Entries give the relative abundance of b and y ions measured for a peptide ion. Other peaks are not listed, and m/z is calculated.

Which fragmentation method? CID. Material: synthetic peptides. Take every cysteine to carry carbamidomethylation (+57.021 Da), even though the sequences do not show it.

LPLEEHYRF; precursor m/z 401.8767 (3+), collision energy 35
166.086; 4 y(1)
211.144; 4 b(2)
243.129; 1 y(3)++
311.658; 1 y(4)++
322.187; 1 y(2)
324.228; 4 b(3)
360.190; 1 b(6)++
376.180; 4 y(5)++
440.701; 3 y(6)++
441.721; 1 b(7)++
453.271; 2 b(4)
485.251; 3 y(3)
497.243; 43 y(7)++
519.772; 5 b(8)++
545.769; 100 y(8)++
582.313; 1 b(5)
622.310; 1 y(4)
751.352; 1 y(5)
880.395; 1 y(6)
882.436; 1 b(7)
993.479; 1 y(7)

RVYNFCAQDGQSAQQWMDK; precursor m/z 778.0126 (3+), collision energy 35
256.177; 1 b(2)
262.140; 9 y(2)
267.145; 3 b(4)++
290.133; 2 y(4)++
354.163; 2 y(5)++
393.180; 20 y(3)
419.240; 3 b(3)
420.695; 5 b(6)++
456.213; 13 b(7)++
497.227; 9 y(8)++
533.283; 12 b(4)
561.256; 6 y(9)++
577.756; 24 b(9)++
579.260; 32 y(4)
606.267; 18 b(10)++
647.280; 21 y(11)++
670.296; 23 b(11)++
680.352; 26 b(5)
707.318; 29 y(5)
711.309; 18 y(12)++
713.812; 13 b(12)++
746.828; 100 y(13)++
749.331; 38 b(13)++
813.360; 16 b(14)++
826.843; 4 y(14)++
835.377; 22 y(6)
840.382; 18 b(6)
906.414; 23 y(7)
911.419; 11 b(7)
957.399; 4 y(16)++
970.429; 42 b(16)++
993.446; 23 y(8)
1039.478; 8 b(8)
1088.465; 5 y(18)++
1093.463; 4 b(18)++
1121.504; 5 y(9)
1154.505; 6 b(9)
1178.526; 5 y(10)
1211.526; 2 b(10)
1293.553; 4 y(11)
1339.585; 3 b(11)
1421.611; 1 y(12)
1426.617; 1 b(12)
1497.654; 1 b(13)

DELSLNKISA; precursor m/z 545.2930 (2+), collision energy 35
177.087; 23 y(2)
245.077; 12 b(2)
290.171; 3 y(3)
358.161; 9 b(3)
366.716; 1 y(7)++
400.711; 3 b(7)++
418.266; 4 y(4)
423.258; 5 y(8)++
445.193; 8 b(4)
457.253; 8 b(8)++
487.779; 3 y(9)++
500.769; 53 b(9)++
532.309; 13 y(5)
558.277; 5 b(5)
645.393; 12 y(6)
672.320; 3 b(6)
732.425; 24 y(7)
800.415; 13 b(7)
845.509; 11 y(8)
913.499; 100 b(8)
1000.531; 4 b(9)

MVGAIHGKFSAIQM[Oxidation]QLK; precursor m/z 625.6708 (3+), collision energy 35
231.116; 4 b(2)
260.197; 1 y(2)
268.149; 1 y(4)++
288.138; 3 b(3)
305.163; 1 b(6)++
332.178; 1 y(5)++
359.175; 3 b(4)
388.255; 2 y(3)
388.720; 2 y(6)++
397.721; 1 b(8)++
424.239; 1 y(7)++
467.755; 1 y(8)++
471.255; 2 b(9)++
472.259; 3 b(5)
514.771; 2 b(10)++
535.291; 4 y(4)
541.289; 3 y(9)++
550.289; 7 b(11)++
609.318; 8 b(6)
633.847; 6 y(11)++
663.349; 12 y(5)
666.339; 1 b(7)
670.861; 5 b(13)++
702.377; 20 y(12)++
744.379; 2 b(14)++
758.919; 18 y(13)++
776.433; 8 y(6)
794.434; 7 b(8)
794.437; 7 y(14)++
808.408; 7 b(15)++
822.948; 100 y(15)++
847.471; 4 y(7)
864.950; 12 b(16)++
872.482; 18 y(16)++
934.503; 4 y(8)
941.503; 1 b(9)
1028.535; 1 b(10)
1081.571; 3 y(9)
1099.572; 1 b(11)
1209.666; 1 y(10)
1212.656; 1 b(12)
1266.688; 1 y(11)
1403.746; 1 y(12)